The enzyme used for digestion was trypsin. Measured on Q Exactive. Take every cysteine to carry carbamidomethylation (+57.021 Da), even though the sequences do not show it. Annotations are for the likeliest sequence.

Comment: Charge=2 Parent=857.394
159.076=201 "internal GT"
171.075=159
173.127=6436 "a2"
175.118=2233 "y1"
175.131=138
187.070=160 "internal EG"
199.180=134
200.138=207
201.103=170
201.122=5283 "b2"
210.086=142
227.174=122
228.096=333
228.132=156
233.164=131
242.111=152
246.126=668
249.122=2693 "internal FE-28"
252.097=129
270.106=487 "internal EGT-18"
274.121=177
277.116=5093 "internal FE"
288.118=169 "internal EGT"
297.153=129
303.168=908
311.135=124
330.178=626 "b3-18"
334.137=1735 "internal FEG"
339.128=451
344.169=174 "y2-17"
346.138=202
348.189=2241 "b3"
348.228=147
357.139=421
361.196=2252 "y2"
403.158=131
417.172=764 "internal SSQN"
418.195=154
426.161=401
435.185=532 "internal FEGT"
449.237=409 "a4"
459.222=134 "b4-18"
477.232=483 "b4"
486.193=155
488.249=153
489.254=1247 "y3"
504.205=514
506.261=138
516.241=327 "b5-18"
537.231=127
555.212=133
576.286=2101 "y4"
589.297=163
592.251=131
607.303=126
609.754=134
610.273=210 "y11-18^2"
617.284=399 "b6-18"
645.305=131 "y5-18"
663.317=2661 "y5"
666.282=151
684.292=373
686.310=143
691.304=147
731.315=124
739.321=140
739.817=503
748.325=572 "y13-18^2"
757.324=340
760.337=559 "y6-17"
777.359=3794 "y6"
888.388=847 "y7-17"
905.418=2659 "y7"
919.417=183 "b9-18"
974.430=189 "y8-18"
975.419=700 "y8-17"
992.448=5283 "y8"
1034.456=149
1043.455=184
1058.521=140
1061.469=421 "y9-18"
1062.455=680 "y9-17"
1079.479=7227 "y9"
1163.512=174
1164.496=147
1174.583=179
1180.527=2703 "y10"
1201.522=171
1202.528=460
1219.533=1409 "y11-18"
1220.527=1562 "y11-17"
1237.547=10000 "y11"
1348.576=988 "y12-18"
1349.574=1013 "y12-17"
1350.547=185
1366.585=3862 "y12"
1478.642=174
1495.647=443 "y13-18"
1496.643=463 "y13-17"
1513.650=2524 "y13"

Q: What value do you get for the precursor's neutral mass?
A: Computed: 1712.773 Da. Method: (m/z − 1.00728) × 2.

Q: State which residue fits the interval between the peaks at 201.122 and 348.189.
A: The difference is 147.067, which corresponds to phenylalanine (F), residue mass 147.068.

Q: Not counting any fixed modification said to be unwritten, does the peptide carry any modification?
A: No modification to report.

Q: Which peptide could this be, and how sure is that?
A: SIFEGTSSQNSSQWR, 0.99

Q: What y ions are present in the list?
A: y1, y2, y3, y4, y5, y6, y7, y8, y9, y10, y11, y12 and y13.

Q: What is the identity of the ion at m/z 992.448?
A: The peak at m/z 992.448 comes from y8, that is, the last 8 residues (SQNSSQWR), charge 1+.

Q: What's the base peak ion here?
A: At m/z 1237.547 the ion is y11, which denotes the last 11 residues (GTSSQNSSQWR), charge 1+.